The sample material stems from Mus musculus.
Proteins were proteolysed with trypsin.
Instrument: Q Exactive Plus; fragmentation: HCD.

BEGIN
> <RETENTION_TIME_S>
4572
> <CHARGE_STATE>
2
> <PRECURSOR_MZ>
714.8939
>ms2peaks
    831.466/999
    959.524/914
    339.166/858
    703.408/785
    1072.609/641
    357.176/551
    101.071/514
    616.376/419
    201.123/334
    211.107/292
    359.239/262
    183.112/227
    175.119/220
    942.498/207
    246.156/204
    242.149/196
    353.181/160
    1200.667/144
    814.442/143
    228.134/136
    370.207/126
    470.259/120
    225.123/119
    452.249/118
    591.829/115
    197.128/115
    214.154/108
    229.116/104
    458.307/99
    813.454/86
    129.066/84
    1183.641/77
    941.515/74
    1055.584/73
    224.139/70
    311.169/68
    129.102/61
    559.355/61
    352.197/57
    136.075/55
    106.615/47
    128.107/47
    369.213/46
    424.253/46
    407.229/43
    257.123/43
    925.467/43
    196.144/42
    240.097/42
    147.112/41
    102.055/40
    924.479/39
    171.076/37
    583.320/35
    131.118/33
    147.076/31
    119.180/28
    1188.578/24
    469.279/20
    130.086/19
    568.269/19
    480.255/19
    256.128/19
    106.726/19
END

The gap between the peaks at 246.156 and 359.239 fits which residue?
They sit 113.083 apart, and that matches leucine or isoleucine (L/I) (residue mass 113.084).

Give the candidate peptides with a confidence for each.
EVQLQQSGTVLAR
Match confidence: confident, 99%
Other contenders: n/a

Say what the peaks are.
101.071: immonium Q, 102.055: a1, 175.119: y1, 201.123: a2, 211.107: b2-18, 214.154: internal QL-28, 228.134: internal VQ, 229.116: b2, 242.149: internal QL, 246.156: y2, 257.123: internal QQ, 339.166: b3-18, 357.176: b3, 359.239: y3, 370.207: internal QLQ, 407.229: y8-18^2, 452.249: b4-18, 458.307: y4, 469.279: internal VQLQ, 470.259: b4, 559.355: y5, 591.829: y11-18^2, 616.376: y6, 703.408: y7, 813.454: y8-18, 814.442: y8-17, 831.466: y8, 941.515: y9-18, 942.498: y9-17, 959.524: y9, 1055.584: y10-17, 1072.609: y10, 1200.667: y11